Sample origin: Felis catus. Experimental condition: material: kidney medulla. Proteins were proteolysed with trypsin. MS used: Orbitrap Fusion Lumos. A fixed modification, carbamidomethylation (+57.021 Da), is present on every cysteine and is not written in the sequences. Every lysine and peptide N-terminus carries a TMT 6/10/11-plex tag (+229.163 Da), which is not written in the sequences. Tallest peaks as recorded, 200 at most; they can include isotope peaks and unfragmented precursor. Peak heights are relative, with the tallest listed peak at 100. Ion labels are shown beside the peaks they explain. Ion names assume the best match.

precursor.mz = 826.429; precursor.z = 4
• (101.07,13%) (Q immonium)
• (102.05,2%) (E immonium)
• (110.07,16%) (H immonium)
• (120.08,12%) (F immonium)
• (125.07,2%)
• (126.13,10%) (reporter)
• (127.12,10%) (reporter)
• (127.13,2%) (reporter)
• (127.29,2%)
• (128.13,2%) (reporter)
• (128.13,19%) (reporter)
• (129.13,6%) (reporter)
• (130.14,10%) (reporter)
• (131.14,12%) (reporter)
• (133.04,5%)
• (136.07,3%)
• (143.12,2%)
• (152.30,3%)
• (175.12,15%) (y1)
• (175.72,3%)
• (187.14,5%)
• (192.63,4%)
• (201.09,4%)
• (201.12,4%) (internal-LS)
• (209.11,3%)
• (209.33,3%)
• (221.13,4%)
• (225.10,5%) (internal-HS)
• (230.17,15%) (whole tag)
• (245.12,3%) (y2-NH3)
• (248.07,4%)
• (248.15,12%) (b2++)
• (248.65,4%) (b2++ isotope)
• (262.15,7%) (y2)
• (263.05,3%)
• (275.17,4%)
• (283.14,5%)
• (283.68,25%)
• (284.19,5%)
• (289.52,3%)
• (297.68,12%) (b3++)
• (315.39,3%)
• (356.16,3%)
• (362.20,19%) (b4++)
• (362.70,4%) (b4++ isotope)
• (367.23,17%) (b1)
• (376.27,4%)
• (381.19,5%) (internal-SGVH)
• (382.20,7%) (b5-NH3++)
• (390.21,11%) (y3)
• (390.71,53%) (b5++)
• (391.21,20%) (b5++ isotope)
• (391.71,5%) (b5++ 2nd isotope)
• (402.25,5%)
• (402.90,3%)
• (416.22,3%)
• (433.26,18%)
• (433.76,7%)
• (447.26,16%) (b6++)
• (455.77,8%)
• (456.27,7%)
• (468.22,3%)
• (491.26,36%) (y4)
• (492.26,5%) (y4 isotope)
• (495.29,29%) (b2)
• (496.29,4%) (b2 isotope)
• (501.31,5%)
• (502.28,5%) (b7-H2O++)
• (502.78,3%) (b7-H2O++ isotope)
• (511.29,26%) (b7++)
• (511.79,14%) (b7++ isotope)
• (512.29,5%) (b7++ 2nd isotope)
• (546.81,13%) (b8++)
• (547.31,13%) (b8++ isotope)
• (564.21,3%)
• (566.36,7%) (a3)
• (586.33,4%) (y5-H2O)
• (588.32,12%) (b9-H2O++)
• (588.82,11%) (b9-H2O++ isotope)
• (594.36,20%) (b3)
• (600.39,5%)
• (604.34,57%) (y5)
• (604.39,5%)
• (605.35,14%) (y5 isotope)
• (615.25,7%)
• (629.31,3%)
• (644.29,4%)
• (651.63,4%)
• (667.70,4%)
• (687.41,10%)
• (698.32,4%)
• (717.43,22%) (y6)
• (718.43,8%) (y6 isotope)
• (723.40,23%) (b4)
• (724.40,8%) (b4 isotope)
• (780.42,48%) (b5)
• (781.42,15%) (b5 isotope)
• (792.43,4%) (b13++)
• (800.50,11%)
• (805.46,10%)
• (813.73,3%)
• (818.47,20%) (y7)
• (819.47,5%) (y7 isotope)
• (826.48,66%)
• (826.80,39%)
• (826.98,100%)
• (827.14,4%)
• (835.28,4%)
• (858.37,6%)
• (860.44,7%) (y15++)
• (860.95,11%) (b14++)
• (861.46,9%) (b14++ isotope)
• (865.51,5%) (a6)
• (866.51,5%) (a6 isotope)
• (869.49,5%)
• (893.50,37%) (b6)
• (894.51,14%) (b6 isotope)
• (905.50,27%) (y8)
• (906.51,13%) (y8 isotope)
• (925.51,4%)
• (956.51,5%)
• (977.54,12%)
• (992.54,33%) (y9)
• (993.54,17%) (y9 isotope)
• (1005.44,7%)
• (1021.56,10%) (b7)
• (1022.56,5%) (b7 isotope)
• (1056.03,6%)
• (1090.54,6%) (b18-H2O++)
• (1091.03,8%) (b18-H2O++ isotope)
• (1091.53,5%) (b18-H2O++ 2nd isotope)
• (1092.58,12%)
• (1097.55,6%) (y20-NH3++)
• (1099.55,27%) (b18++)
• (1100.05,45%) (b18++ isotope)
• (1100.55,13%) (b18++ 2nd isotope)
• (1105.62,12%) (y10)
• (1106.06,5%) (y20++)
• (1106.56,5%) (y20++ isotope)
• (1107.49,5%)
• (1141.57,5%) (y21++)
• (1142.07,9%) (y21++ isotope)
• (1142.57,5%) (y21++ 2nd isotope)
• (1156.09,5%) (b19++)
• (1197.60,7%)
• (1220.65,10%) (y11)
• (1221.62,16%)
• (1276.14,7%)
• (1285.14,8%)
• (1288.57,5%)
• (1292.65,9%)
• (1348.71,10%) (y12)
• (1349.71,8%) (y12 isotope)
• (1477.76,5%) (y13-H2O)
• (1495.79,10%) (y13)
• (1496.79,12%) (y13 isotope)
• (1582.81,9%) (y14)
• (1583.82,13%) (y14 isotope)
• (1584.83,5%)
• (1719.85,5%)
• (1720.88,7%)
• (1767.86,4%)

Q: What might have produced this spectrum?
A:
  HQVEGLQATFSGVHSFQDLSSTILTQSR (0.99)

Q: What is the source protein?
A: Perilipin (PLIN3, A0ABI8AS21), residues 374 to 401.